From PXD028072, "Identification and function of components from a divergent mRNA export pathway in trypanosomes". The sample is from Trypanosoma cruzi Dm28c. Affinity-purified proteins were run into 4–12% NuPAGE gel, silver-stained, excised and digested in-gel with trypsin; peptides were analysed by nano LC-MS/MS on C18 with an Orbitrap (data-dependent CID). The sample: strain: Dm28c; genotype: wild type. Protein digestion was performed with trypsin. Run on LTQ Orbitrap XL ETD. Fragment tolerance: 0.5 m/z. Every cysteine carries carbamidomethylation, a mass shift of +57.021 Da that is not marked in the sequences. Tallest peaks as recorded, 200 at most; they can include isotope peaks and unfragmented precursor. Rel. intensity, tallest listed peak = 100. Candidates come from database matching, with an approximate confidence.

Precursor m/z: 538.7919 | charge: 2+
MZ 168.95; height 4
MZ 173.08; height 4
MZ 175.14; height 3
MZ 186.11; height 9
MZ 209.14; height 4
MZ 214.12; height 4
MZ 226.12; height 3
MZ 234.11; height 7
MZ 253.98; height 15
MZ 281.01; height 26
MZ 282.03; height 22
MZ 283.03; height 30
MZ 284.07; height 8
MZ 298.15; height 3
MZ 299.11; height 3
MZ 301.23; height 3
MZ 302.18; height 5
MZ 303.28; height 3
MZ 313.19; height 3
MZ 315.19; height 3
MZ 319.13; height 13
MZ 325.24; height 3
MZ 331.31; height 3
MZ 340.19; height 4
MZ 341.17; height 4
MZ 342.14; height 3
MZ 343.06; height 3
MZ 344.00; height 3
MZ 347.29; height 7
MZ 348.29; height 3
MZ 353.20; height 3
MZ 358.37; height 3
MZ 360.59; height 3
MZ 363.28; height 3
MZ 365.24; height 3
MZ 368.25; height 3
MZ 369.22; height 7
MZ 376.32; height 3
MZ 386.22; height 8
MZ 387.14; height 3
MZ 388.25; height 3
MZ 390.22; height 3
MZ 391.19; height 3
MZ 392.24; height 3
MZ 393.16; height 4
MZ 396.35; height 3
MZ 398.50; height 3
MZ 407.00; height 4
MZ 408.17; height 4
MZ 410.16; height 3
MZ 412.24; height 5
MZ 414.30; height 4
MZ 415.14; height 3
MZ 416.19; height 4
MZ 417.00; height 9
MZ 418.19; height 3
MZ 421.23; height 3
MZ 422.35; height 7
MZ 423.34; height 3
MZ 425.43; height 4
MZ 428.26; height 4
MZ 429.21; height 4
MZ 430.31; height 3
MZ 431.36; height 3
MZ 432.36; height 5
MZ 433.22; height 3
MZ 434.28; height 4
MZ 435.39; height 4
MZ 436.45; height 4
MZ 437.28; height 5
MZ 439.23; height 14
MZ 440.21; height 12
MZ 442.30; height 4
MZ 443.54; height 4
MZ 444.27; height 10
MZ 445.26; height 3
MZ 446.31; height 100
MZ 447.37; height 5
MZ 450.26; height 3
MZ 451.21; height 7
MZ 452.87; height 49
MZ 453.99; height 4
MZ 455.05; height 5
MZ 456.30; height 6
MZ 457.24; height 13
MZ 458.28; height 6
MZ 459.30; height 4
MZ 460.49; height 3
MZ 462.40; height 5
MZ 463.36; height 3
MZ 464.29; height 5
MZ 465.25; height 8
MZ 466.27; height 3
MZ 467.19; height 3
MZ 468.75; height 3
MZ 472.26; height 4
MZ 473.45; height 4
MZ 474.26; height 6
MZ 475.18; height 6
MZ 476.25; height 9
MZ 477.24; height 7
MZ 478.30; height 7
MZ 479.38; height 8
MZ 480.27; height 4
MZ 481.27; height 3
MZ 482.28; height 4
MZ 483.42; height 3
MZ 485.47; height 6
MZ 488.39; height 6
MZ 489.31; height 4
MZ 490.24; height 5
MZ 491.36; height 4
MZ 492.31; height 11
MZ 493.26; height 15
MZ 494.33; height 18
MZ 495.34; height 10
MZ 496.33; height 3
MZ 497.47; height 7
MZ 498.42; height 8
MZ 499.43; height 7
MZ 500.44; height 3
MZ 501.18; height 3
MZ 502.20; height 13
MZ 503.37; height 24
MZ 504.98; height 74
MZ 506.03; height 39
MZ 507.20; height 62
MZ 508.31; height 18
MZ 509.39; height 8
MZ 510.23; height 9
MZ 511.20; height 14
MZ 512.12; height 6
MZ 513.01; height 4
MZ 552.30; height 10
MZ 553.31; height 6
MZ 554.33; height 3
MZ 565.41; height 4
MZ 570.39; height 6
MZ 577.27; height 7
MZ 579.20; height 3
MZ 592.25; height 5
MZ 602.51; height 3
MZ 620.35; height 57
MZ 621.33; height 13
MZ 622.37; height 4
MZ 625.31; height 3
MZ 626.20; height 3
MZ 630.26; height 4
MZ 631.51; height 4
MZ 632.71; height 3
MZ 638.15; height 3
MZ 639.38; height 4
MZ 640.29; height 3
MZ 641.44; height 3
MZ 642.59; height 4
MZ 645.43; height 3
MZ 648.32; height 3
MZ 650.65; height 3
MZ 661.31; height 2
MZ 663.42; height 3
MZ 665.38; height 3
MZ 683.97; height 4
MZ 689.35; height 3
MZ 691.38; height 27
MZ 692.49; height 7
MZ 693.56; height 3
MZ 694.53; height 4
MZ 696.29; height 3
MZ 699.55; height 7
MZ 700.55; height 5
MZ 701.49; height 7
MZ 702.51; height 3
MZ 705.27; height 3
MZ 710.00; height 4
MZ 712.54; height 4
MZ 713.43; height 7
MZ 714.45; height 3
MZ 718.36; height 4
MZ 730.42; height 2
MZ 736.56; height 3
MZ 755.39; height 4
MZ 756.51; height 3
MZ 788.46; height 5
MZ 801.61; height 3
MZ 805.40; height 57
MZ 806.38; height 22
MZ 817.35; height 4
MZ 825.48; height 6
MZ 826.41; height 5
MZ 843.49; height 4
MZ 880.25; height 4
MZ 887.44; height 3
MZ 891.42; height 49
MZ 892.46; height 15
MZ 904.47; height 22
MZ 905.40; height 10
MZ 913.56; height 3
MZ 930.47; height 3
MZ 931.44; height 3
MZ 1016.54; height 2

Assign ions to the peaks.
  507.20 y4
  805.40 y7
  620.35 y5
  452.87 y8++
  691.38 y6
  503.37 y9++
  806.38 y7 isotope
  904.47 y8
  508.31 y4 isotope
  439.23 b5-H2O
  621.33 y5 isotope
  457.24 b5
  905.40 y8 isotope
  552.30 b6-H2O
  386.22 b4
  234.11 y2
  347.29 y3
  692.49 y6 isotope
  570.39 b6
  843.49 b8
  173.08 b2
  930.47 b9
  387.14 b4 isotope
  730.42 b7

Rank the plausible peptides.
ATVNAICISK (99%)

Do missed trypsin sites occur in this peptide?
Missed cleavages: none.

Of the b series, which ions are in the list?
b2, b4, b5, b6, b7, b8 and b9.

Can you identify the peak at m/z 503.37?
m/z: 503.37 | Ion: y9++ | Description: the last 9 residues (TVNAICISK), charge 2+